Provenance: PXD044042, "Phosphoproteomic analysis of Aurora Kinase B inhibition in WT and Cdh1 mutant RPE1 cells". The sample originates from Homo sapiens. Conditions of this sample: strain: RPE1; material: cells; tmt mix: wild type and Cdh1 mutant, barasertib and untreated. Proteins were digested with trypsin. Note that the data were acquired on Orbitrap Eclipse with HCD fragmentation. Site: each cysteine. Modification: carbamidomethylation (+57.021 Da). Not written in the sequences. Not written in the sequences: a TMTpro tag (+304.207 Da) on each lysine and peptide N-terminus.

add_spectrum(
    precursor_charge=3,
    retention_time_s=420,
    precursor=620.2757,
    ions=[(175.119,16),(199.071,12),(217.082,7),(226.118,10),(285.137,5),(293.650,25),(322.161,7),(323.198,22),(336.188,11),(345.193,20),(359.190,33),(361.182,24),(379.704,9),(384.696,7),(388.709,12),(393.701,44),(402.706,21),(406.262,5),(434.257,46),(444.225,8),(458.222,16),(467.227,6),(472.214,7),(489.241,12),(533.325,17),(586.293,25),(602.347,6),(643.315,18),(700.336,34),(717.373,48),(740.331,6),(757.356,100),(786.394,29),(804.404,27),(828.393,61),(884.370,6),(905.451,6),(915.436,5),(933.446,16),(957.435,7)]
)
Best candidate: EVS[Phospho]DSEAGGGPQGER [98%]
Modifications: phosphorylation on S3; Matched intensity: 65%; Backbone bonds with an ion: 10 of 14; Protein: HIRA-interacting protein 3 (HIRIP3, Q9BW71); Location: 368-382; Taxon: Homo sapiens
Peaks accounted for: 175.119 y1, 199.071 int(SE-H2O), 217.082 int(SE), 226.118 int(PQ), 285.137 y5-NH3++, 293.650 y5++, 322.161 y6++, 361.182 y3, 406.262 a1, 434.257 b1, 472.214 y4-NH3, 489.241 y4, 533.325 b2, 586.293 y5, 602.347 b3-H3PO4, 643.315 y6, 717.373 b4-H3PO4, 740.331 y8-NH3, 757.356 y8, 804.404 b5-H3PO4, 828.393 y9, 884.370 b5-H2O, 933.446 b6-H3PO4, 957.435 y10